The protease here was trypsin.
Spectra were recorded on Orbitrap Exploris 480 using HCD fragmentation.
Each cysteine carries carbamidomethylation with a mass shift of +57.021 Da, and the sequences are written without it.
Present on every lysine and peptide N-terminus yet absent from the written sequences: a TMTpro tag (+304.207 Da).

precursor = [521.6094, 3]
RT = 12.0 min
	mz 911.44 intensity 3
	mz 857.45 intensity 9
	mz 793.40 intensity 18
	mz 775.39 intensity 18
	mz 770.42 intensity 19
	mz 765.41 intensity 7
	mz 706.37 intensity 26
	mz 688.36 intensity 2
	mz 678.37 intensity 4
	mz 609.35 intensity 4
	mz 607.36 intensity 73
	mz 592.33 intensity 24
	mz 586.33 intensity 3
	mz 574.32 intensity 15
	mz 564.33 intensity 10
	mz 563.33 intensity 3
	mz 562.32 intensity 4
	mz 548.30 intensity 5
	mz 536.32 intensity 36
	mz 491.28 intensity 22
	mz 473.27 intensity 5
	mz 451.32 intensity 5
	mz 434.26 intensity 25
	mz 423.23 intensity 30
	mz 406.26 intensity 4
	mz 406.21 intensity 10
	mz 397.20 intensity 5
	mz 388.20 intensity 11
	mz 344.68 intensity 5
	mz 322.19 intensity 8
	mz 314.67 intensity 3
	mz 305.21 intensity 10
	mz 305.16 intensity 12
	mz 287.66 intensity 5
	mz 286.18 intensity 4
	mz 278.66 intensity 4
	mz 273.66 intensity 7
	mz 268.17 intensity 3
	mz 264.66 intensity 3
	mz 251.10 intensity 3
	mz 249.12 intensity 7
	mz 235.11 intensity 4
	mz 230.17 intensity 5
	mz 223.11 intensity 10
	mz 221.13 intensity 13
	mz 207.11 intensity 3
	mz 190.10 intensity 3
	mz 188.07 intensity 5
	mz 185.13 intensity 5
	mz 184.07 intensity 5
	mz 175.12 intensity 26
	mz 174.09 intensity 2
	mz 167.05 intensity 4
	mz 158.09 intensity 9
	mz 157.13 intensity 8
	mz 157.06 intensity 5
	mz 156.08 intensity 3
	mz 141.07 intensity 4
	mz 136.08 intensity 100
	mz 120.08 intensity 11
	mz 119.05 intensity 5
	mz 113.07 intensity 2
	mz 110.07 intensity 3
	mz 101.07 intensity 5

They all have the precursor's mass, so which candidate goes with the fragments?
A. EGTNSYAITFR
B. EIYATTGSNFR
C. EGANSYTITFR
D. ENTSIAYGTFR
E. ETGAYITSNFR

Which one? A, EGTNSYAITFR. Per candidate, the matched b and y ions number 12 for A, 3 for B, 7 for C, 5 for D and 4 for E.

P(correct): 99%
Peak annotations: y1 +R 175.12, y2 +F 322.19, y3 +T 423.23, y4 +I 536.32, y5 +A 607.36, y6 +Y 770.42, y7 +S 857.45, b1 +E 434.26, b2 +G 491.28, b3 +T 592.33, b4 +N 706.37, b5 +S 793.40, y1-NH3 158.09, y2-NH3 305.16, y3-NH3 406.21, b2-H2O 473.27, b3-H2O 574.32, b4-H2O 688.36, b5-H2O 775.39, a1 406.26, a3 564.33, a4 678.37, a5 765.41, int(AI-CO) 157.13, int(AI) 185.13, int(YA-CO) 207.11, int(TF-CO) 221.13, int(SY-CO) 223.11, int(YA) 235.11, int(TF) 249.12, int(SY) 251.10, int(AIT-H2O) 268.17, int(AIT) 286.18, Imm-F 120.08, Imm-Y 136.08, cleaved tag 305.21